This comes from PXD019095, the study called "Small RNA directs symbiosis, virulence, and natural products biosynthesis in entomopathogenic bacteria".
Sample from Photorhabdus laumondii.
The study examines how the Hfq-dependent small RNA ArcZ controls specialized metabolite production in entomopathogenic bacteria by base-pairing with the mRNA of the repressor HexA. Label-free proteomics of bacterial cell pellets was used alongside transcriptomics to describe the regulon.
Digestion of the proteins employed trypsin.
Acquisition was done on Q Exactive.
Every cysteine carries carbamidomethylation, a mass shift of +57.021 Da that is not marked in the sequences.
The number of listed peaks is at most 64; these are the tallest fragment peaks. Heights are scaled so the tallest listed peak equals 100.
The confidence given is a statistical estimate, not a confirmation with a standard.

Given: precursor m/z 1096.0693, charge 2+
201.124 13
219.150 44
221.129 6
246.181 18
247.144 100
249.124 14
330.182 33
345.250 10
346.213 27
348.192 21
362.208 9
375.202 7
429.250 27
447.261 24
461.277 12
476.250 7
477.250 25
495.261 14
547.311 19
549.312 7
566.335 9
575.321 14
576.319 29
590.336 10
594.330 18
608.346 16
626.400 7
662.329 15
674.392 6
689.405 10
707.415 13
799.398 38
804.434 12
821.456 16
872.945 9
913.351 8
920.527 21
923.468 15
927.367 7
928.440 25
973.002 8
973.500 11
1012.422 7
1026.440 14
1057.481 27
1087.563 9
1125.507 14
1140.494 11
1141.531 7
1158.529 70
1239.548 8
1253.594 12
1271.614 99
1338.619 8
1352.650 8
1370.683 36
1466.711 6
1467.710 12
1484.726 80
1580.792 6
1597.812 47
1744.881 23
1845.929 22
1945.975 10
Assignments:
246.181 → y2
345.250 → y3
547.311 → y5
799.398 → y7
928.440 → y8
1057.481 → y9
1158.529 → y10
1271.614 → y11
1370.683 → y12
1484.726 → y13
1597.812 → y14
1744.881 → y15
872.945 → y15++
1845.929 → y16
923.468 → y16++
973.002 → y17++
247.144 → b2
346.213 → b3
447.261 → b4
594.330 → b5
707.415 → b6
821.456 → b7
920.527 → b8
1945.975 → b17
1253.594 → y11-H2O
1466.711 → y13-H2O
1467.710 → y13-NH3
1580.792 → y14-NH3
429.250 → b4-H2O
576.319 → b5-H2O
689.405 → b6-H2O
804.434 → b7-NH3
219.150 → a2
566.335 → a5
1087.563 → precursor-NH3++
201.124 → int VT
221.129 → int TF-CO
249.124 → int TF
330.182 → int FVT-H2O
348.192 → int FVT
362.208 → int TFL
375.202 → int FLN
461.277 → int VTFL
476.250 → int TFLN
495.261 → int FVTF
973.500 → y17++ isotope
Rank 1: VFVTFLNVLTEEHDSDVVK - 99%
Calculated monoisotopic mass: 2190.1208 Da
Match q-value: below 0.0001
Protein's organism: Photorhabdus laumondii
Measured neutral mass: 2190.124 Da